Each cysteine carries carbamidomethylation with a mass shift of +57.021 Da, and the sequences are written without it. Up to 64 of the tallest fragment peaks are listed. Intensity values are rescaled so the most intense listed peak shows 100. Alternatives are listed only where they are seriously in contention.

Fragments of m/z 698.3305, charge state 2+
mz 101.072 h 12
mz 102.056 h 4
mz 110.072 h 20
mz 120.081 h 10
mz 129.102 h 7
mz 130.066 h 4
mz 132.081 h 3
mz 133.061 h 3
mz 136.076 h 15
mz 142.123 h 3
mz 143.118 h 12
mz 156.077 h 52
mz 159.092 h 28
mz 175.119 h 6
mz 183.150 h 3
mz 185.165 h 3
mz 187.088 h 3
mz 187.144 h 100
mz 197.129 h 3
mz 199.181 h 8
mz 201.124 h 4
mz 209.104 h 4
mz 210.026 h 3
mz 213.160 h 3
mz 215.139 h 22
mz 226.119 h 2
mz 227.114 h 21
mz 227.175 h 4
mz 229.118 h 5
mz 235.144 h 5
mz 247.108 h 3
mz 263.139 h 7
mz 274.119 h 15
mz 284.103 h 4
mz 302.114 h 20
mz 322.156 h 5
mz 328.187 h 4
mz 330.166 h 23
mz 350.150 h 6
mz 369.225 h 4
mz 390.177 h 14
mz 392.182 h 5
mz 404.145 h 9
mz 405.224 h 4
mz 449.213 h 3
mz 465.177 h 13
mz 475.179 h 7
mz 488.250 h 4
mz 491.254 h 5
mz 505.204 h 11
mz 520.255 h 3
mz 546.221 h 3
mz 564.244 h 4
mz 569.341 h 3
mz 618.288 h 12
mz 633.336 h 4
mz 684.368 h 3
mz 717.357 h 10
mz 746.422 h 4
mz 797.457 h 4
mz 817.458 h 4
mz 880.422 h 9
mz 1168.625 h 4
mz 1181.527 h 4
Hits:
1) TLDWYVLDYAH (99%)
Formula: C67H90N14O19; Calculated monoisotopic mass: 1394.6507 Da; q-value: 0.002; Residues the ladder does not order: T1-L2
Matched peaks:
mz 101.072 h 12 label unassigned
mz 102.056 h 4 label unassigned
mz 110.072 h 20 label immonium H
mz 120.081 h 10 label unassigned
mz 129.102 h 7 label unassigned
mz 130.066 h 4 label unassigned
mz 132.081 h 3 label unassigned
mz 133.061 h 3 label unassigned
mz 136.076 h 15 label immonium Y
mz 142.123 h 3 label unassigned
mz 143.118 h 12 label unassigned
mz 156.077 h 52 label y1
mz 159.092 h 28 label immonium W
mz 175.119 h 6 label unassigned
mz 183.150 h 3 label unassigned
mz 185.165 h 3 label int(VL-28)
mz 187.088 h 3 label unassigned
mz 187.144 h 100 label a2
mz 197.129 h 3 label b2-18
mz 199.181 h 8 label unassigned
mz 201.124 h 4 label int(LD-28)
mz 209.104 h 4 label y2-18
mz 210.026 h 3 label unassigned
mz 213.160 h 3 label int(VL)
mz 215.139 h 22 label b2
mz 226.119 h 2 label unassigned
mz 227.114 h 21 label y2
mz 227.175 h 4 label unassigned
mz 229.118 h 5 label int(LD)
mz 235.144 h 5 label int(YV-28)
mz 247.108 h 3 label unassigned
mz 263.139 h 7 label int(YV)
mz 274.119 h 15 label int(DW-28)
mz 284.103 h 4 label unassigned
mz 302.114 h 20 label int(DW)
mz 322.156 h 5 label int(WY-28)
mz 328.187 h 4 label int(VLD)
mz 330.166 h 23 label b3
mz 350.150 h 6 label int(WY)
mz 369.225 h 4 label unassigned
mz 390.177 h 14 label y3
mz 392.182 h 5 label int(LDY)
mz 404.145 h 9 label unassigned
mz 405.224 h 4 label unassigned
mz 449.213 h 3 label unassigned
mz 465.177 h 13 label int(DWY)
mz 475.179 h 7 label unassigned
mz 488.250 h 4 label unassigned
mz 491.254 h 5 label int(YVLD)
mz 505.204 h 11 label y4
mz 520.255 h 3 label unassigned
mz 546.221 h 3 label unassigned
mz 564.244 h 4 label int(DWYV)
mz 569.341 h 3 label unassigned
mz 618.288 h 12 label y5
mz 633.336 h 4 label unassigned
mz 684.368 h 3 label unassigned
mz 717.357 h 10 label y6
mz 746.422 h 4 label unassigned
mz 797.457 h 4 label unassigned
mz 817.458 h 4 label unassigned
mz 880.422 h 9 label y7
mz 1168.625 h 4 label unassigned
mz 1181.527 h 4 label y9

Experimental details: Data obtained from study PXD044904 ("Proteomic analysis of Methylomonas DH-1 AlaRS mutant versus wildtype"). In terms of species, the sample is from Methylomonas sp. The sample: strain: DH-1; material: cells; medium: nitrate mineral salts medium with 20% methane. Digested with trypsin. Tandem mass spectra were obtained on Q Exactive Plus by means of HCD fragmentation.